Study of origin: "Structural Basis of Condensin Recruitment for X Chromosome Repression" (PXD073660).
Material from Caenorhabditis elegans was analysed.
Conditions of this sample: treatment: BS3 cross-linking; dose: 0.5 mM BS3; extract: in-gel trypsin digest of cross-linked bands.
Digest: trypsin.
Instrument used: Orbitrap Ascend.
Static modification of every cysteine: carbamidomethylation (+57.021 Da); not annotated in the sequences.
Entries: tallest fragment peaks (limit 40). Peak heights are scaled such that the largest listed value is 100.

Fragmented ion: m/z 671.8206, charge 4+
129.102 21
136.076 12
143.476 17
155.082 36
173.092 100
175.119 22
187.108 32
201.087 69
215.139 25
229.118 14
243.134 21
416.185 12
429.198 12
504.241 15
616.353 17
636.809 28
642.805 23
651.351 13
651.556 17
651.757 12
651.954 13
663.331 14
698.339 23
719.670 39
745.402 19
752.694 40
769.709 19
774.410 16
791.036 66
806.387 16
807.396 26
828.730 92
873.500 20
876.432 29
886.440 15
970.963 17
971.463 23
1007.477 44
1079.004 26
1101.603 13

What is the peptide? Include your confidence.
AELDVSESELKDM(ox)TIMMEQGQKR (confidence 0.99)

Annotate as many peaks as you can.
- a2, 173.092
- y1, 175.119
- int(VS), 187.108
- b2, 201.087
- int(TI), 215.139
- int(LD), 229.118
- int(EL), 243.134
- b4, 429.198
- y8²⁺, 504.241
- y5, 616.353
- y18³⁺, 719.670
- y6, 745.402
- y19³⁺, 752.694
- y20³⁺, 791.036
- y13²⁺, 806.387
- y21³⁺, 828.730
- y7, 876.432
- y16²⁺, 970.963
- y16²⁺ M+1, 971.463
- y8, 1007.477
- y18²⁺, 1079.004

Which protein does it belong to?
Chromosome condensation protein dpy-27 (dpy-27, P48996), residues 506 to 528.